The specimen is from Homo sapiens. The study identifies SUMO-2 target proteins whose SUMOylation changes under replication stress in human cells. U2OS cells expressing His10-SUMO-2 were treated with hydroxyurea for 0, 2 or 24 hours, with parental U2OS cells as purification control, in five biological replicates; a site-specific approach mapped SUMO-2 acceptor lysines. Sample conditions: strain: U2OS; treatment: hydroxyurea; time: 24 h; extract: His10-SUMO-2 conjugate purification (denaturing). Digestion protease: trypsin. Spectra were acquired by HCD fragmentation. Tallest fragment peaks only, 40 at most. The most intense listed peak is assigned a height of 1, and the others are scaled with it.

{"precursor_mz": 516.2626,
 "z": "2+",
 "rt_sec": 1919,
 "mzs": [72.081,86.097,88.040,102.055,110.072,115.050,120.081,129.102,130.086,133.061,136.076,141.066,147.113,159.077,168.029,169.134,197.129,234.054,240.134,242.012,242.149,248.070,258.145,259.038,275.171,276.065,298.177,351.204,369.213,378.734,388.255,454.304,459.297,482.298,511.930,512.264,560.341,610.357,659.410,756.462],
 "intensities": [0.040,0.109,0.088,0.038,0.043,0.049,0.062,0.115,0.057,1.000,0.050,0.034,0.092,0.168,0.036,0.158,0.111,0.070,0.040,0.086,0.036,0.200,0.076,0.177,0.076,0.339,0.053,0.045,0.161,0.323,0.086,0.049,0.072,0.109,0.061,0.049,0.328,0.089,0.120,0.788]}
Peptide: DC(+57.02)PVTALQK [secure]
Formula: C43H74N12O15S
Neutral mass: 1030.511 Da
Peaks accounted for:
756.462	y7
276.065	b2
560.341	y5
378.734	y7++
248.070	a2
369.213	int(PVTA)
169.134	int(PV-CO)
659.410	y6
129.102	y1-H2O
197.129	int(PV)
482.298	int(PVTAL)
86.097	immonium L/I
147.113	y1
610.357	int(PVTALQ)
88.040	a1
388.255	y3
275.171	y2
258.145	y2-NH3
459.297	y4
130.086	y1-NH3
298.177	int(PVT)
72.081	immonium V
242.149	int(LQ)